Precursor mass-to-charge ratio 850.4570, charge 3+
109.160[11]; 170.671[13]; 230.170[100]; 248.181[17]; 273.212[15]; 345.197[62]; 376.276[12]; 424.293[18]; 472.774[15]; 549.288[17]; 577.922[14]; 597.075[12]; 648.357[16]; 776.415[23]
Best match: [TMT6plex]-N[Deamidated]GFVQLC[Carbamidomethyl]YLDFDK[TMT6plex]NK[TMT6plex]
Reliability: probable
Modifications: a TMT 6/10/11-plex tag on the N-terminus, deamidation on N1, carbamidomethylation on C7, a TMT 6/10/11-plex tag on K13 and a TMT 6/10/11-plex tag on K15 | Elemental formula: C108[13C]12H184N23[15N]3O32S | Calculated monoisotopic mass: 2548.3604 Da | Precursor mass error: -4.4 ppm | Explained intensity: 72% | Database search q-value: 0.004 | Protein: glutathione transferase (gstm.1, Q6PFJ6) | Observed mass: 2548.349 Da | Order not shown by the fragments: G2-F3, L6-D12, K13-N14
Peaks accounted for:
| m/z | ion |
|---|---|
| 230.170 | whole tag |
| 345.197 | b1 |
| 776.415 | b5 |
| 424.293 | y3^2 |
| 549.288 | b3 |
| 648.357 | b4 |
| 376.276 | y1 |

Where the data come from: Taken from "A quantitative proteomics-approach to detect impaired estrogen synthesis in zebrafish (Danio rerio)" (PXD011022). Species sampled: Danio rerio. Conditions of this sample: material: testis; time: 21 days exposure. Proteins were subjected to digestion with trypsin. These spectra were measured on Q Exactive.